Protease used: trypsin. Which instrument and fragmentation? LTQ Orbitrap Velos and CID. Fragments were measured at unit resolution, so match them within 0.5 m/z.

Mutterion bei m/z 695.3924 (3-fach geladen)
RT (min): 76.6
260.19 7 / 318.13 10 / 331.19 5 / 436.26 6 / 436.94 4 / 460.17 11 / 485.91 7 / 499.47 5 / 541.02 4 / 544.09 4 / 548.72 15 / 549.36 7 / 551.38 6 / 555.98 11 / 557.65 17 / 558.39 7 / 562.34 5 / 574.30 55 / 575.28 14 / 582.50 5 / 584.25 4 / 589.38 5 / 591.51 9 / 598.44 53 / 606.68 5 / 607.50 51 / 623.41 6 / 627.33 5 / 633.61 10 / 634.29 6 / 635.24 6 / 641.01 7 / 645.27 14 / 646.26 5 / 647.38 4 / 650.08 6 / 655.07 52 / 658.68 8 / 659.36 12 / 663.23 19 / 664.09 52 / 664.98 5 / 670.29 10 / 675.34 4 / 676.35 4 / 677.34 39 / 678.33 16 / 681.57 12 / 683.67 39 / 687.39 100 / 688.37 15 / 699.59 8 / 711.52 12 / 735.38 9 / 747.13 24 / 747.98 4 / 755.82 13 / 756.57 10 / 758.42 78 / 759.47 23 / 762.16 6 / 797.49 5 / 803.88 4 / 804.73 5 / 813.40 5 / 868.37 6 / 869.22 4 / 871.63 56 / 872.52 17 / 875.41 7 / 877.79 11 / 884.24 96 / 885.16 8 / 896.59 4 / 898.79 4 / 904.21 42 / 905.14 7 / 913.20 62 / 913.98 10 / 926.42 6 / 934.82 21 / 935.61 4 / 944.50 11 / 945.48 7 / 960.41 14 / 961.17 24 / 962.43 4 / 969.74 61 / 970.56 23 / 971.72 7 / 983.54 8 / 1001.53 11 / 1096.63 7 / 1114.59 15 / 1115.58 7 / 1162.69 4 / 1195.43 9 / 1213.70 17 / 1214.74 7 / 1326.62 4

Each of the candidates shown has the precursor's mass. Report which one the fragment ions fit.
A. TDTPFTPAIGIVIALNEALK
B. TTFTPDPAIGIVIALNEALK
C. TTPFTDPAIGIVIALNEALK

Result: A, TDTPFTPAIGIVIALNEALK.

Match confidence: firm
Matched peaks:
687.39  y6
884.24  y17^2
758.42  y7
913.20  b18^2
969.74  b19^2
871.63  y8
574.30  y5
598.44  b12-H2O^2
655.07  b13-H2O^2
664.09  b13^2
607.50  b12^2
904.21  b18-H2O^2
747.13  b15-H2O^2
970.56  y9
759.47  y7+i
934.82  y18^2
663.23  b6 or y13^2
1213.70  b12
557.65  b11^2
872.52  y8+i
688.37  y6+i
1114.59  b11
645.27  b6-H2O
575.28  y5+i
755.82  b15^2
711.52  y14^2
460.17  y4
944.50  b9
877.79  b17^2
1001.53  b10
318.13  b3
670.29  y6-NH3
260.19  y2
971.72  y9+i
945.48  b9+i
1214.74  b12+i
1115.58  b11+i
436.26  y8^2
762.16  y15^2
926.42  b9-H2O
331.19  y3
627.33  y12^2
646.26  b6-H2O+i
1326.62  b13